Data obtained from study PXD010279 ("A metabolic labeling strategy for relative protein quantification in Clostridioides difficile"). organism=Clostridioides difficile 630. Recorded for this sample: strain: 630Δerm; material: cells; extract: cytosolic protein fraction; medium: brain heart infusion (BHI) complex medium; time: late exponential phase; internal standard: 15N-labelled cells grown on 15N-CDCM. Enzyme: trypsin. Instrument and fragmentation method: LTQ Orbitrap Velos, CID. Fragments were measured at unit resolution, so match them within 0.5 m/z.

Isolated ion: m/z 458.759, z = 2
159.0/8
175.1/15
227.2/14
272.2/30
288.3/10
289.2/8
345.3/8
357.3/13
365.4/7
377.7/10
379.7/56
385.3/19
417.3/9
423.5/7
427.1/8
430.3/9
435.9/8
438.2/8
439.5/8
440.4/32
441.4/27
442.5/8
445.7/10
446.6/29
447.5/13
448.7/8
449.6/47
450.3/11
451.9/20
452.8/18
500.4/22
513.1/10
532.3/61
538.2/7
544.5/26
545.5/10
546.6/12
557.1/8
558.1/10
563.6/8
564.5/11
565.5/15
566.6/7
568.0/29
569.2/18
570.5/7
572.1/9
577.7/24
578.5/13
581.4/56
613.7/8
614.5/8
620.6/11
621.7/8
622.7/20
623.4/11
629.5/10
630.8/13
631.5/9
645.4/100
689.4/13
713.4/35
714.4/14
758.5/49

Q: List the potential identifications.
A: SAILDEIR
P(correct): 99%

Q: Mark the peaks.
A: [(159.0, "b2"), (175.1, "y1"), (272.2, "b3"), (288.3, "y2"), (379.7, "y6^2"), (385.3, "b4"), (417.3, "y3"), (449.6, "precursor-H2O^2"), (500.4, "b5"), (532.3, "y4"), (645.4, "y5"), (758.5, "y6")]